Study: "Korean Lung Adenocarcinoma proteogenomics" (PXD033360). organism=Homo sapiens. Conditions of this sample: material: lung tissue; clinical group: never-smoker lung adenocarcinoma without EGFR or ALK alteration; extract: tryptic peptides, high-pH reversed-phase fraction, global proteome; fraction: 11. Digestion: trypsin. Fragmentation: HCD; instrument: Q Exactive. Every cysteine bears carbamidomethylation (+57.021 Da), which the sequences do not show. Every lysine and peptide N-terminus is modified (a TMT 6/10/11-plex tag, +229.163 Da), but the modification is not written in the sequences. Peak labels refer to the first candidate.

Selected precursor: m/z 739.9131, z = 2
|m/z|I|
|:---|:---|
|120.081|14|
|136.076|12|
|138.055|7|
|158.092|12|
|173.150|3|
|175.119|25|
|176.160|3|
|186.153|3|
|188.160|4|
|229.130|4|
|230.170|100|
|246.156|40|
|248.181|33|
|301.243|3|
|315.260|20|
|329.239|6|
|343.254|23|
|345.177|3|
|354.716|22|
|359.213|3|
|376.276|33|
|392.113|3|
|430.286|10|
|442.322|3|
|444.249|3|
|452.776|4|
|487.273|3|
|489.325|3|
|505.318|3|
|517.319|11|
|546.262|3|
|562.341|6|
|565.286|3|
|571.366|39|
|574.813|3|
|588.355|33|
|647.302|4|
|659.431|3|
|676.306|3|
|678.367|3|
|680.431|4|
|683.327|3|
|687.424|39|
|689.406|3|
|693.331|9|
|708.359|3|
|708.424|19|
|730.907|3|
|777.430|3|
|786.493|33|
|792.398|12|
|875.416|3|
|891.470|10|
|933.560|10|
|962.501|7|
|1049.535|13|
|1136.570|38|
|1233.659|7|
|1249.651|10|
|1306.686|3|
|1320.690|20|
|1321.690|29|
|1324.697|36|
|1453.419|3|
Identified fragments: 175.12: y1 +R, 246.16: y2 +A, 546.26: y6, 693.33: y7 +F, 792.40: y8 +V, 891.47: y9 +V, 962.50: y10 +A, 1049.54: y11 +S, 1136.57: y12 +S, 343.25: b1 +L, 430.29: b2 +S, 517.32: b3 +S, 588.36: b4 +A, 687.42: b5 +V, 786.49: b6 +V, 933.56: b7 +F, 1233.66: b11, 158.09: y1-NH3, 229.13: y2-NH3, 676.31: y7-NH3, 315.26: a1, 489.33: a3, 659.43: a5, 730.91: precursor-H2O^2+, 345.18: int(SSAV), 120.08: immonium F, 230.17: whole tag
Proposed peptide: LSSAVVFGGGEAR
Certainty: 99%
PTMs: only the fixed ones | Protein match: Nibrin (NBN, O60934) | Order not shown by the fragments: G8-E11